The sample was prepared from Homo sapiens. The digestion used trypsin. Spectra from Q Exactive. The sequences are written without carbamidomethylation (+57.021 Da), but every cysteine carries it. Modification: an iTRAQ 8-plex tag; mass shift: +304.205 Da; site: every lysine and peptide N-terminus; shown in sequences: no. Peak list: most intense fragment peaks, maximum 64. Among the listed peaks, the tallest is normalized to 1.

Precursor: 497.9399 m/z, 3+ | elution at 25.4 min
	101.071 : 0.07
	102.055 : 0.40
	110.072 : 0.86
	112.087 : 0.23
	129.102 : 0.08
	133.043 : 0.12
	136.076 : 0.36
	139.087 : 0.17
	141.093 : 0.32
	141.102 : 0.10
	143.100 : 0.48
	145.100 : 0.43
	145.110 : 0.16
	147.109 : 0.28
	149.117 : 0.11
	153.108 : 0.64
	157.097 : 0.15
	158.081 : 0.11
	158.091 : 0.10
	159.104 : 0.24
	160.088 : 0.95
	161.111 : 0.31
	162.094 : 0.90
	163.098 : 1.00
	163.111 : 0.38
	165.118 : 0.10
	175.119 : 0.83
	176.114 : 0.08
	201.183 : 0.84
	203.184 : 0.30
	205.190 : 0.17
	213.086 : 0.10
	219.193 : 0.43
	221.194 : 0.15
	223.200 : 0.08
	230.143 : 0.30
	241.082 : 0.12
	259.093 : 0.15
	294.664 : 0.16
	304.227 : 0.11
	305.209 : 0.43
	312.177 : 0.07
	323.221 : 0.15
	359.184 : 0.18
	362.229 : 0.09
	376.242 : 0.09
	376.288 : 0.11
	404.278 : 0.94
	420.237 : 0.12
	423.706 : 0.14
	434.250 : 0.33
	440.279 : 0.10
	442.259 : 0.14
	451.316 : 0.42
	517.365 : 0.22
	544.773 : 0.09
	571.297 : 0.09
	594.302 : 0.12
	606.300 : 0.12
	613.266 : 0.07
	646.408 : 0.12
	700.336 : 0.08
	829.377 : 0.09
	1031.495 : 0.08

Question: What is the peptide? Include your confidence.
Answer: VLEEEEQRR, 0.99

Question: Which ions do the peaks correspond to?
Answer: 101.07 [imm Q] | 102.06 [imm E] | 112.09 [imm R-NH3] | 158.09 [y1-NH3] | 175.12 [y1] | 230.14 [y3(2+)] | 294.66 [y4(2+)] | 359.18 [y5(2+)] | 376.29 [a1] | 404.28 [b1] | 423.71 [y6(2+)] | 517.37 [b2] | 544.77 [y8(2+)] | 571.30 [y4-NH3] | 646.41 [b3] | 700.34 [y5-NH3] | 829.38 [y6-NH3]